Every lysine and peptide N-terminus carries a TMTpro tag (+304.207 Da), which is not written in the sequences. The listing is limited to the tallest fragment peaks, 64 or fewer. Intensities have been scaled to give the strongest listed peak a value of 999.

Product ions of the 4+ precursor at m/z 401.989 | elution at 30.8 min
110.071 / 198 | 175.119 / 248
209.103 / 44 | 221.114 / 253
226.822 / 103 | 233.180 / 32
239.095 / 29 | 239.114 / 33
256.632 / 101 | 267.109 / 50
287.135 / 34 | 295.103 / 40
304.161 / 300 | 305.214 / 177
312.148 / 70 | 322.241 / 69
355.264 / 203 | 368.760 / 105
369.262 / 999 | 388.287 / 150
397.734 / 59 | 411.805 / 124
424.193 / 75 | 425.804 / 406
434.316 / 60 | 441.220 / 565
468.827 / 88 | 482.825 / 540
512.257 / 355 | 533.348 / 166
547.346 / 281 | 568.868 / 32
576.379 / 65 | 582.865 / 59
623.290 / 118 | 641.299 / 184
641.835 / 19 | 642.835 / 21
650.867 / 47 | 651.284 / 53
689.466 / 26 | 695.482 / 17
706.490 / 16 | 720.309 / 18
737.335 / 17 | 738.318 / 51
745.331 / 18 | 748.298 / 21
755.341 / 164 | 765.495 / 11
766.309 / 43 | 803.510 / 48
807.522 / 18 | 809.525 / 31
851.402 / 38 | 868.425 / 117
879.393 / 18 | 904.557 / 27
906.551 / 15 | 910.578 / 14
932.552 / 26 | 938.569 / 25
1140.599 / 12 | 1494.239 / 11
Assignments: 110.071 = imm(H) | 175.119 = y1+ | 209.103 = internal-AH | 221.114 = y3++ | 239.114 = internal-HE-CO | 256.632 = y4++ | 267.109 = internal-HE | 287.135 = y2-NH3+ | 304.161 = y2+ | 305.214 = whole tag | 312.148 = y5-H2O++ | 369.262 = b1++ | 397.734 = precursor-NH3++++ | 424.193 = y3-NH3+ | 425.804 = b2++ | 441.220 = y3+ | 482.825 = b3++ | 512.257 = y4+ | 547.346 = b4++ | 582.865 = b5++ | 623.290 = y5-H2O+ | 641.299 = y5+ | 737.335 = y6-H2O+ | 738.318 = y6-NH3+ | 755.341 = y6+ | 851.402 = y7-NH3+ | 868.425 = y7+
Peptide: KLNEAHER, 99%
Molecular formula: C57[13C]14H119N17[15N]4O20 | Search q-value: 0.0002 | Neutral mass: 1603.927 Da

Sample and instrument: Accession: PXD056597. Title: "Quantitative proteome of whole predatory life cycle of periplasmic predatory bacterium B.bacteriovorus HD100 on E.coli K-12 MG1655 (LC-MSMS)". The sample was prepared from Bdellovibrio bacteriovorus HD100. Experimental condition: strain: HD100 and K-12 MG1655; material: cell pellet; genotype: wild type; medium: Ca/HEPES buffer. Protease: trypsin. Recorded on Orbitrap Fusion Lumos.